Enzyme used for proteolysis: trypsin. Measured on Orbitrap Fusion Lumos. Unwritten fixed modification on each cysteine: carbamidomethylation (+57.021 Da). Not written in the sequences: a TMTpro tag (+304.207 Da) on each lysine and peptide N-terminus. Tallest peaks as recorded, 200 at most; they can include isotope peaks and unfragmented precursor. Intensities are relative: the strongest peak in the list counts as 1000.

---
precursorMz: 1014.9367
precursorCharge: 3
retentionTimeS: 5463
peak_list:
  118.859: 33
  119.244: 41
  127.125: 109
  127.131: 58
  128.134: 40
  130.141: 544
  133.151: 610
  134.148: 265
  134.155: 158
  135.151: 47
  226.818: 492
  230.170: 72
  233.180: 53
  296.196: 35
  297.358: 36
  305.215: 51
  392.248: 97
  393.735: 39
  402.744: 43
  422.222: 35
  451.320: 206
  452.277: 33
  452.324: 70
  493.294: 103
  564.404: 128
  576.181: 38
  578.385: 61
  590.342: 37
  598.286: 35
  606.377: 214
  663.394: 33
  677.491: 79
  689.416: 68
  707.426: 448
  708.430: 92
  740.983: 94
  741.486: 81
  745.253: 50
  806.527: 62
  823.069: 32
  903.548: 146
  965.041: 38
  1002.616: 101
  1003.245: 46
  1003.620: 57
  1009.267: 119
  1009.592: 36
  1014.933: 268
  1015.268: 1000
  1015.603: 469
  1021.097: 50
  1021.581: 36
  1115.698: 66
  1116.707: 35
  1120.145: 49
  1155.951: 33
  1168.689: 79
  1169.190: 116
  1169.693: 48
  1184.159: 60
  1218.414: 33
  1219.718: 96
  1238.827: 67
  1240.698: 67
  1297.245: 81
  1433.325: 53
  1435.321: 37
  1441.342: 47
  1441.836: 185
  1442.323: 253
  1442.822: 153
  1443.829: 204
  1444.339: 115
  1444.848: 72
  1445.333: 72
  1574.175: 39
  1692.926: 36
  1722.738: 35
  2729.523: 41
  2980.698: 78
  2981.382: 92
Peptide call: STLTPVVISNMDEIKELIK [99%]
Mods: only the fixed ones; Calculated mass: 3041.7868 Da; Mass error: +0.5 ppm; Order not fixed by the main ion series: P5-V6, S9-D12, E13-I14
Matched peaks: reporter = 127.125, reporter = 127.131, reporter = 128.134, reporter = 130.141, reporter = 133.151, reporter = 134.148, reporter = 134.155, reporter = 135.151, internal PVV = 296.196, whole tag = 305.215, b(1) = 392.248, y(1) = 451.320, y(1) M+1 = 452.324, b(2) = 493.294, y(2) = 564.404, a(3) = 578.385, b(3) = 606.377, y(3) = 677.491, b(4)-H2O = 689.416, b(4) = 707.426, b(4) M+1 = 708.430, y(7)++ = 740.983, y(7)++ M+1 = 741.486, y(4) = 806.527, b(6) = 903.548, b(7) = 1002.616, b(7) M+1 = 1003.620, precursor-NH3+++ = 1009.267, precursor+++ = 1014.933, y(12)++ = 1021.097, b(8) = 1115.698, b(8) M+1 = 1116.707, y(15)++ = 1168.689, y(15)++ M+1 = 1169.190, y(15)++ M+2 = 1169.693, y(5) = 1238.827